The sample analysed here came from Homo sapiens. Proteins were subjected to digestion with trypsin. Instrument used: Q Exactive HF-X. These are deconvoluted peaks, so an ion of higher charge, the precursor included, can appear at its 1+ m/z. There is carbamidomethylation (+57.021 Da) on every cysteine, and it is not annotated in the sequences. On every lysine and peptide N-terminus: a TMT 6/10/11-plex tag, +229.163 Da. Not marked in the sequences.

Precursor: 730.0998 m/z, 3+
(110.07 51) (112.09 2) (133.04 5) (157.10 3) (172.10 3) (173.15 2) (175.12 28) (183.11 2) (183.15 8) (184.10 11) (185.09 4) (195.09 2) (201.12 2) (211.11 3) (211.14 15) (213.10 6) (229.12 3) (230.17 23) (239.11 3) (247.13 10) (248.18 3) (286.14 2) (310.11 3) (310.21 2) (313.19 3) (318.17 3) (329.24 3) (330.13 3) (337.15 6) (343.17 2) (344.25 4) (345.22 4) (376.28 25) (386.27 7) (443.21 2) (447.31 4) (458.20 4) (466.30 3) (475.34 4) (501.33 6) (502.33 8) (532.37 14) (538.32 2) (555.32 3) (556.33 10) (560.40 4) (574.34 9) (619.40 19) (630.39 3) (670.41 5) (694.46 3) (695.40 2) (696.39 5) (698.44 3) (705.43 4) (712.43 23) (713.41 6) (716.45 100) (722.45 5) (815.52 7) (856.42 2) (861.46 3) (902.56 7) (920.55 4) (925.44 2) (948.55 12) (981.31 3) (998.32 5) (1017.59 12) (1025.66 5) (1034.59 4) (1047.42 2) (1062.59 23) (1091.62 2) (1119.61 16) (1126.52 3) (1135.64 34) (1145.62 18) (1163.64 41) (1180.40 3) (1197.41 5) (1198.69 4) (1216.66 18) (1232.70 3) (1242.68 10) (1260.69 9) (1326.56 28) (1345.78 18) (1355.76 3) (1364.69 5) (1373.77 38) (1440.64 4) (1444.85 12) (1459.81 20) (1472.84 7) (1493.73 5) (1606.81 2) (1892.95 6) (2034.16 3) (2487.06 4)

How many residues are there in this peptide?
17 residues.

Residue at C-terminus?
K, lysine.

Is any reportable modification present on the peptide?
Modifications to report: none.

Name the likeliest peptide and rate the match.
RPPAAPENTPLVPSGVK
Posterior probability: 99%
Also possible: none

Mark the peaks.
imm(R-NH3) = 112.09; whole tag = 230.17; PLV internal = 310.21; y(1) = 376.28; b(1) = 386.27; b(2)-NH3 = 466.30; y(2) = 475.34; y(3) = 532.37; y(4) = 619.40; a(5) = 694.46; y(5)-H2O = 698.44; b(5)-NH3 = 705.43; y(5) = 716.45; b(5) = 722.45; y(6) = 815.52; a(7) = 920.55; b(7) = 948.55; y(8) = 1025.66; a(8) = 1034.59; b(8) = 1062.59; a(9) = 1135.64; b(9)-H2O = 1145.62; b(9) = 1163.64; a(10) = 1232.70; b(10)-H2O = 1242.68; b(10) = 1260.69; a(11) = 1345.78; b(11)-H2O = 1355.76; b(11) = 1373.77; a(12) = 1444.85; b(12) = 1472.84

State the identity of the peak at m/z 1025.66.
m/z 1025.66 is identified as y(8), representing the last 8 residues (PLVPSGVK), charge 1+.

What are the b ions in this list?
b1, b5, b7, b8, b9, b10, b11 and b12.

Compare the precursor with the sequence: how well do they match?
The error is -0.3 ppm relative to the theoretical m/z of 730.1000.